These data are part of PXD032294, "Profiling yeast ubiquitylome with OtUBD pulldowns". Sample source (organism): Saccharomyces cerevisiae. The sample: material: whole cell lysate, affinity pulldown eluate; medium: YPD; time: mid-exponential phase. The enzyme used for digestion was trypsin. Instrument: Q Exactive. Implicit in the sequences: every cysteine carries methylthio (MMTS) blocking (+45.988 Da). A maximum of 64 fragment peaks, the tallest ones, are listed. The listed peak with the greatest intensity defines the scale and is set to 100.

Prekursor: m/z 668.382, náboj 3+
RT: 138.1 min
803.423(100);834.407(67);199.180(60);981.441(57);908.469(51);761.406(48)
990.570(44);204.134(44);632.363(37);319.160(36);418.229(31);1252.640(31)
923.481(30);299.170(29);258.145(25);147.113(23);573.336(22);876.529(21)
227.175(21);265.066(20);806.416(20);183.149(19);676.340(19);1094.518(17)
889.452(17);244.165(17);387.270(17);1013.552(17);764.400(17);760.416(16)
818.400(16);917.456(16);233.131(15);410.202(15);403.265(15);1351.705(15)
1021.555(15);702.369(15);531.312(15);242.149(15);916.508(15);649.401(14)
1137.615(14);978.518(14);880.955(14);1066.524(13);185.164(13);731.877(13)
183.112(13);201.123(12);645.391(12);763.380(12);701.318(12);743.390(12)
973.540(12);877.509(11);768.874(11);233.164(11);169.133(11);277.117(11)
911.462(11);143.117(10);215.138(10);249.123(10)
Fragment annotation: 387.270 (y3) | 573.336 (y5) | 702.369 (y6) | 803.423 (y7) | 916.508 (y8) | 1013.552 (y9) | 227.175 (b2) | 649.401 (b6) | 876.529 (b8) | 990.570 (b9) | 973.540 (b9-NH3) | 199.180 (a2) | 299.170 (internal AIN)
Plausible peptides:
1. LLTHLAINNPITEADVLR [near certain, 99%]
Modified residues: none
Formula: C89H151N25O27
Calculated monoisotopic mass: 2002.1211 Da
Intensity explained: 27%
From protein: tRNA wybutosine-synthesizing protein 2 (TRM12, Q04235)
Residues: 181-198
Species: Saccharomyces cerevisiae
Measured neutral mass: 2002.124 Da